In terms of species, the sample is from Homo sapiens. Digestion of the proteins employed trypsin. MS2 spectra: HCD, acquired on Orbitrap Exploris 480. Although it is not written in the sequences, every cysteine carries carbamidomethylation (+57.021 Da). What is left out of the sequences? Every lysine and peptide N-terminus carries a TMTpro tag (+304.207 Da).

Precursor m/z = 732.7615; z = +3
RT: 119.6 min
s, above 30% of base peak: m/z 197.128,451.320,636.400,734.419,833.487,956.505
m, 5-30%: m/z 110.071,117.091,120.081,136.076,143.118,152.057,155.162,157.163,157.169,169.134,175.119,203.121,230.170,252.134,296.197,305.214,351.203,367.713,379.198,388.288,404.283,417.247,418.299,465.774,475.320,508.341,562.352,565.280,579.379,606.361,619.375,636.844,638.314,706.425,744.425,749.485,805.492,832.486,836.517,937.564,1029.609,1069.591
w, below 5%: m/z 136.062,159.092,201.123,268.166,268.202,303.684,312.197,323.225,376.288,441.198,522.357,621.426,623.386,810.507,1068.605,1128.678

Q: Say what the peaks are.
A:
833.487  b5
734.419  b4
451.320  y1
636.400  y3
197.128  int VP
169.134  int VP-CO
296.197  int VPV
475.320  b2
606.361  b3
404.283  b1
305.214  cleaved tag
579.379  y2
1029.609  b7
749.485  y4
836.517  y5
805.492  a5
937.564  y6
562.352  y2-NH3
706.425  a4
619.375  y3-NH3
1068.605  y7
376.288  a1
1128.678  b8
201.123  int SL

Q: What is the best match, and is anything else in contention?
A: VAMQVPVVMTSLGQK
Chance of being right: 99%
Lower-ranked matches: -

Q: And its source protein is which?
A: ETS-related transcription factor Elf-2 (ELF2, Q15723), residues 390 to 404.